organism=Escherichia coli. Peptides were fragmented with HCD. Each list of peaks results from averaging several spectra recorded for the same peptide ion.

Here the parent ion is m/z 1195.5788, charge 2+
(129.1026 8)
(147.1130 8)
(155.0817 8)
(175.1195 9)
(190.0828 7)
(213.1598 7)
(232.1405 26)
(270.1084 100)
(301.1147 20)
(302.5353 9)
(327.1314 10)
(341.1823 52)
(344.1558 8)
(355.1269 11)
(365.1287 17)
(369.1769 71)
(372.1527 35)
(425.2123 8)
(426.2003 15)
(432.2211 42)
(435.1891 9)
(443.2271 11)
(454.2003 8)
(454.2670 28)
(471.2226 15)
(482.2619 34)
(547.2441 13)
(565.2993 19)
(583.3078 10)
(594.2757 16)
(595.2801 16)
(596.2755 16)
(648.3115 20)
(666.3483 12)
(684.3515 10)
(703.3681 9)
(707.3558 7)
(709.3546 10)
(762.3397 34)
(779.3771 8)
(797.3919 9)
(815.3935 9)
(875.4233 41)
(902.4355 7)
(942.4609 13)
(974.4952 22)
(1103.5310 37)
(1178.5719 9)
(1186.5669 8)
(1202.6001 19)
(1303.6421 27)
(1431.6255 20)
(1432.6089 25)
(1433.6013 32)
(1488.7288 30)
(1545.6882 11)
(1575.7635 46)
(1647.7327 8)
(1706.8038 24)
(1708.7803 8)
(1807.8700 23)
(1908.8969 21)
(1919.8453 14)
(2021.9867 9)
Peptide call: PGDVLTTMSGQTVEVLNTDAEGR (confident)
Chemical formula: C98H164N28O39S
Bonds covered: 18 of 22
Protein's organism: Escherichia coli
Residues whose order the peaks leave open: P1-G2, G10-Q11, N17-T18, A20-E21
Annotation:
y1	175.12
y2	232.14
y4	432.22
y5	547.24
y7	762.34
y8	875.42
y9	974.50
y10	1103.53
y11	1202.60
y12	1303.64
y14	1488.73
y15	1575.76
y16	1706.80
y17	1807.87
y18	1908.90
y19	2021.99
b2	155.08
b3	270.11
b4	369.18
b5	482.26
b6	583.31
b7	684.35
b8	815.39
b9	902.44
y3-NH3	344.16
y13-H2O^2	707.36
y15-H2O^2	779.38
b6-H2O	565.30
b7-H2O	666.35
b8-H2O	797.39
a4	341.18
a5	454.27
p-H2O^2	1186.57
VL internal	213.16